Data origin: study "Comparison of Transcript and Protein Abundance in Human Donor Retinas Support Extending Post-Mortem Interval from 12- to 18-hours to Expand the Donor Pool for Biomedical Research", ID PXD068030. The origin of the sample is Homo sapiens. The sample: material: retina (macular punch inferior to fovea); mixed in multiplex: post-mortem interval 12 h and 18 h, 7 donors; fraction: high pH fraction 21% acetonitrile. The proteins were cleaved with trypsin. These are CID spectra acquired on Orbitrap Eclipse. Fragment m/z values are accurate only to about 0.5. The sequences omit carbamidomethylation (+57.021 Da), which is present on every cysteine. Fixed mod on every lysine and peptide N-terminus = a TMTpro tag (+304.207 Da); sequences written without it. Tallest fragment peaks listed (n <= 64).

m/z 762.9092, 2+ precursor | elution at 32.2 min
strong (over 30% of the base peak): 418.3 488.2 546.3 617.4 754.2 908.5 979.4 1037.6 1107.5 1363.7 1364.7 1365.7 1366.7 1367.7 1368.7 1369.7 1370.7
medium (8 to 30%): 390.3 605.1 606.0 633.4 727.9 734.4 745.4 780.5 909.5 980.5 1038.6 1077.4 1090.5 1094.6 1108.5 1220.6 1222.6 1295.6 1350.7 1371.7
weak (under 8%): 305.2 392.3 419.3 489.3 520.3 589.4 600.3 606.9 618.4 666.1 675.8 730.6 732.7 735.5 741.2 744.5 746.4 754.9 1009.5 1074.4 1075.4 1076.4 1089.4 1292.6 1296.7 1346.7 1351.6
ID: LQAYQEGQQR
P(correct): 99%
Elemental formula: C59[13C]7H106N18[15N]2O21 | Calculated monoisotopic mass: 1523.8017 Da | Precursor error: +1.4 ppm | Bonds covered: 8 of 9 | Taxon: Homo sapiens
What each peak is: 390.3 (a1), 418.3 (b1), 419.3 (b1 isotope), 488.2 (y4), 489.3 (y4 isotope), 546.3 (b2), 589.4 (a3), 617.4 (b3 or y5), 745.4 (y6), 746.4 (y6 isotope), 754.2 (precursor-H2O++), 780.5 (b4), 908.5 (y7), 909.5 (y7 isotope), 979.4 (y8), 980.5 (y8 isotope), 1009.5 (a6), 1037.6 (b6), 1038.6 (b6 isotope), 1089.4 (y9-H2O), 1090.5 (y9-NH3), 1094.6 (b7), 1107.5 (y9), 1108.5 (y9 isotope), 1222.6 (b8), 1350.7 (b9), 1351.6 (b9 isotope)